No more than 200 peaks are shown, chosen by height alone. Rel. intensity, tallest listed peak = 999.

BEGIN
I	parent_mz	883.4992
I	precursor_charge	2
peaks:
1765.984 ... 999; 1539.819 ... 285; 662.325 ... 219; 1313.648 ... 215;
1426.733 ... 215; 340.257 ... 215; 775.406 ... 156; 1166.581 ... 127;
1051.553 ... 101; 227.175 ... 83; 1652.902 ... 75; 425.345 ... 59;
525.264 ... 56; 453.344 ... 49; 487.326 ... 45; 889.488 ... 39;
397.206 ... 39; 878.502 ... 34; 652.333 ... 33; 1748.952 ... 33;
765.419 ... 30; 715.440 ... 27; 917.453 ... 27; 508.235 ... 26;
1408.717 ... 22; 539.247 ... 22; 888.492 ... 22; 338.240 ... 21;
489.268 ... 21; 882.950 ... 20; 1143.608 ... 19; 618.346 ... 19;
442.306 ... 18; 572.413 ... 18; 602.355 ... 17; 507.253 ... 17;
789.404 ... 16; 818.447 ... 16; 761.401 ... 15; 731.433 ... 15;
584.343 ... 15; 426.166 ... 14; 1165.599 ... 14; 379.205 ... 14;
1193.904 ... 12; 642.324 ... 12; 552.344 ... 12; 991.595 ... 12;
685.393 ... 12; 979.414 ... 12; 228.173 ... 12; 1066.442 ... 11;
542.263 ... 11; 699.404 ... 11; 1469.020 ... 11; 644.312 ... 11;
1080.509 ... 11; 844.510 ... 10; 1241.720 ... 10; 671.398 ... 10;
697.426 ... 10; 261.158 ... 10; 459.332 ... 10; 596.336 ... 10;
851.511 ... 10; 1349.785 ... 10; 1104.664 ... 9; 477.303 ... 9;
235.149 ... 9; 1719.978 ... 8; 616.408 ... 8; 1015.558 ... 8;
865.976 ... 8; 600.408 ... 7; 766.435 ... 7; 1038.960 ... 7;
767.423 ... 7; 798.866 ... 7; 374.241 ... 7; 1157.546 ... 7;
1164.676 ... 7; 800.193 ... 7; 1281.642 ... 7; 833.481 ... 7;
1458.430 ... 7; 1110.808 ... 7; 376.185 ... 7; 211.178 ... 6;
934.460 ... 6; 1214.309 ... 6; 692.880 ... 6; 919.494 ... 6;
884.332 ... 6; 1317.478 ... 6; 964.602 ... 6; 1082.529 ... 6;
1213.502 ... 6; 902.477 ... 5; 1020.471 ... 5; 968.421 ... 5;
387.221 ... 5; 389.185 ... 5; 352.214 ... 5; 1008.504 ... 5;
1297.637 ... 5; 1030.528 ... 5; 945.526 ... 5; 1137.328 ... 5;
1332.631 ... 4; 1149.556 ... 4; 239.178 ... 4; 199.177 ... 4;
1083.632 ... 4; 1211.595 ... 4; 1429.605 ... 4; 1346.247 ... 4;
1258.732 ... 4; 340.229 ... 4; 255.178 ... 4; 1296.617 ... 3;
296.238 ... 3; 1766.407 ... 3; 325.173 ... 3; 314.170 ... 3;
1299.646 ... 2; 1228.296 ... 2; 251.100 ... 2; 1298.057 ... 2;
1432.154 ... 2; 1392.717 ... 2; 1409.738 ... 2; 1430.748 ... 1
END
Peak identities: {"397.206": "y3+", "525.264": "y4+", "662.325": "y5+", "775.406": "y6+", "888.492": "y7+", "1051.553": "y8+", "1166.581": "y9+", "1313.648": "y10+", "1426.733": "y11+", "1539.819": "y12+", "1652.902": "y13+", "227.175": "b2+", "340.257": "b3+", "453.344": "b4+", "600.408": "b5+", "715.440": "b6+", "878.502": "b7+", "991.595": "b8+", "1104.664": "b9+", "1241.720": "b10+", "685.393": "b11++", "507.253": "y4-H2O+", "508.235": "y4-NH3+", "644.312": "y5-H2O+", "1149.556": "y9-NH3+", "1296.617": "y10-NH3+", "1408.717": "y11-H2O+", "761.401": "y12-H2O++", "818.447": "y13-NH3++", "697.426": "b6-H2O+", "199.177": "a2+", "425.345": "a4+", "572.413": "a5+", "1765.984": "parent+", "251.100": "int. YS", "261.158": "int. IF", "374.241": "int. LIF", "376.185": "int. IFD", "379.205": "int. LHQ", "426.166": "int. FDY", "487.326": "int. LLIF", "489.268": "int. LIFD", "539.247": "int. IFDY"}
Proposed sequence: LLLIFDYLLHQYSK
Match probability: 99%
Chemical formula: C87H132N18O21
Monoisotopic mass: 1764.9814 Da
Error: +1.4 ppm
Backbone bonds with an ion: 11 of 13
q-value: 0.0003
Protein match: E3 ubiquitin-protein ligase UBR4 (Ubr4, A2AN08)
Residues whose order the peaks leave open: Y12-K14

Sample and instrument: Sample species: Mus musculus. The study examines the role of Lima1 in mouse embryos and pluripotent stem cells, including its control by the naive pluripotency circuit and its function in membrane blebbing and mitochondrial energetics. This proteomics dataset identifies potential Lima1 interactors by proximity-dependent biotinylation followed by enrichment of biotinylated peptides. Experimental condition: treatment: proximity-dependent biotinylation of Lima1 interactors; extract: anti-biotin antibody enrichment of biotinylated peptides. The proteins had been digested by trypsin. Data acquired on timsTOF Pro. Processing: isotope clusters collapsed and converted to charge 1; other peaks left as measured.